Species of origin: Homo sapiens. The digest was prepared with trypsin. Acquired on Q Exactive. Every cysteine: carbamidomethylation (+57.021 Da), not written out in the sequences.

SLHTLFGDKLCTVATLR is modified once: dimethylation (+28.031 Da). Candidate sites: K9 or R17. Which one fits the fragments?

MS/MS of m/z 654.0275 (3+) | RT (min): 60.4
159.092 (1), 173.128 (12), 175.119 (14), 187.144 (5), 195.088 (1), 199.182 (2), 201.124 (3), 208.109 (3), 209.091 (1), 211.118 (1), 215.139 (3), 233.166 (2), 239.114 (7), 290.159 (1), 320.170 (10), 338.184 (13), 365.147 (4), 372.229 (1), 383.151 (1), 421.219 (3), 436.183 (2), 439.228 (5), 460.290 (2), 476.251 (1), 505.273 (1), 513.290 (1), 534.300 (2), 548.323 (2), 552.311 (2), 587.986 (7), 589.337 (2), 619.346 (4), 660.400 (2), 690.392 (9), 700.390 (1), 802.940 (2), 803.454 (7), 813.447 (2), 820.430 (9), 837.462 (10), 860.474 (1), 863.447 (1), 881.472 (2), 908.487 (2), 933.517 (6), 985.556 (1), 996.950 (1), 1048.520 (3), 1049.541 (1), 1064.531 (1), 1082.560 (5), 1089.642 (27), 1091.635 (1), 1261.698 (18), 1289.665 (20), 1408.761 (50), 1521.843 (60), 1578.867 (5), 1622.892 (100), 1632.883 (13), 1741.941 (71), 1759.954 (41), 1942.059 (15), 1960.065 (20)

Localization to K9 is in line with y1 at 175.119, y7 at 820.430 and y8 at 933.517; localization to R17 is not. K9 carries the modification: SLHTLFGDK(me2)LCTVATLR.

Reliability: 0.90
Ions assigned:
173.128 a2
175.119 y1
187.144 int(TL-CO)
201.124 b2
211.118 int(HT-CO)
215.139 int(TL)
239.114 int(HT)
320.170 b3-H2O
338.184 b3
372.229 y3-NH3
421.219 b4-H2O
439.228 b4
460.290 y4
476.251 int(FGDK(me2))
505.273 b9-H2O²⁺
534.300 b5-H2O
552.311 b5
660.400 y6
802.940 y14-H2O²⁺
820.430 y7
933.517 y8
1089.642 y9
1261.698 y11
1408.761 y12
1521.843 y13
1622.892 y14
1741.941 y15-H2O
1759.954 y15
1960.065 parent